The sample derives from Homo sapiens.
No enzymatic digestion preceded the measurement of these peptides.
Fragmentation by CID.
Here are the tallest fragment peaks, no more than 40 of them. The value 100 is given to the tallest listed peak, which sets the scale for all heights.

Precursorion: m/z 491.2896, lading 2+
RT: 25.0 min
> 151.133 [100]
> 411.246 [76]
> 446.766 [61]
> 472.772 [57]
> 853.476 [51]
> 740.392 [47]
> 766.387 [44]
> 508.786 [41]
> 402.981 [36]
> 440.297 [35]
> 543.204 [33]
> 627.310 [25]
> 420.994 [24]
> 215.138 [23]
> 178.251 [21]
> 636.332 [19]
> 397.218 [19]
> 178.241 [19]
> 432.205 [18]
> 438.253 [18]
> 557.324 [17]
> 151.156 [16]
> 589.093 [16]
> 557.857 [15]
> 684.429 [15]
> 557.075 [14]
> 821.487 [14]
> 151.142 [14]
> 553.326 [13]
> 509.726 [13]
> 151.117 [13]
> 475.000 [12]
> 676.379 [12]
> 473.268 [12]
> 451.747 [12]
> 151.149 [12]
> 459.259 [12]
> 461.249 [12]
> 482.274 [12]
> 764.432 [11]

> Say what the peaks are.
397.218 y4, 411.246 b7²⁺, 438.253 b8-NH3²⁺, 446.766 b8²⁺, 627.310 y6, 684.429 b6, 740.392 y7, 821.487 b7, 853.476 y8

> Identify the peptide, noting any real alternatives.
{"KLLTEVHAA": "confident"}